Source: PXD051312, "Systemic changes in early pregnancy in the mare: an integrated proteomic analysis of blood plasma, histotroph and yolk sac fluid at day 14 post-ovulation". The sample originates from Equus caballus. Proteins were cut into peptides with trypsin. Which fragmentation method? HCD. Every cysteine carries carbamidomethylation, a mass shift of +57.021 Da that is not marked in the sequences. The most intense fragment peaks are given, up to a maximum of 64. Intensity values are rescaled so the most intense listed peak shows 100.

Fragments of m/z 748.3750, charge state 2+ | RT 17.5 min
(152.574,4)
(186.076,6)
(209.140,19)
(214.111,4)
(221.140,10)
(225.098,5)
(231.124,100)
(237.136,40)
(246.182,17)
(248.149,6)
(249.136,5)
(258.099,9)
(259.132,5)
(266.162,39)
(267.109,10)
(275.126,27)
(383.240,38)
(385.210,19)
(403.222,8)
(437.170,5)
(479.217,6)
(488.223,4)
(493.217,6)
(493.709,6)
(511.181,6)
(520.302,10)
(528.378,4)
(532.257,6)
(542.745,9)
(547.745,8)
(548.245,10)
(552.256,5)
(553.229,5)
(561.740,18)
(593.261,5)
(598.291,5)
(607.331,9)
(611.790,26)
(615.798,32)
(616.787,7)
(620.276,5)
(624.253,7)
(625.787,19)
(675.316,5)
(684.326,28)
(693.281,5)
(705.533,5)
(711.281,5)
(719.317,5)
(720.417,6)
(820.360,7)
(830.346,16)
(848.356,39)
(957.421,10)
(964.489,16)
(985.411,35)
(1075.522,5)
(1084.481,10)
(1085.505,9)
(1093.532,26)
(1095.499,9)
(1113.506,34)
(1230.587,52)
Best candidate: KHHEDEISHHVK
Certainty: very high
Formula: C64H98N22O20
Monoisotopic mass: 1494.7328 Da
Matched intensity: 56%
Backbone bonds with an ion: 10 of 11
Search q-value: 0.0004
Measured neutral mass: 1494.735 Da
Annotation: 209.140 is internal-HV-CO, 225.098 is internal-SH, 237.136 is internal-HV, 246.182 is y2, 248.149 is b2-H2O, 249.136 is b2-NH3, 266.162 is b2, 267.109 is internal-HE, 275.126 is internal-HH, 383.240 is y3, 385.210 is b3-H2O, 403.222 is b3, 511.181 is internal-HEDE, 520.302 is y4, 532.257 is b4, 548.245 is b9-H2O(2+), 607.331 is y5, 615.798 is y10(2+), 616.787 is b10-H2O(2+), 625.787 is b10(2+), 675.316 is b11(2+), 684.326 is y11(2+), 720.417 is y6, 964.489 is y8, 1075.522 is y9-H2O, 1093.532 is y9, 1095.499 is b9-H2O, 1113.506 is b9, 1230.587 is y10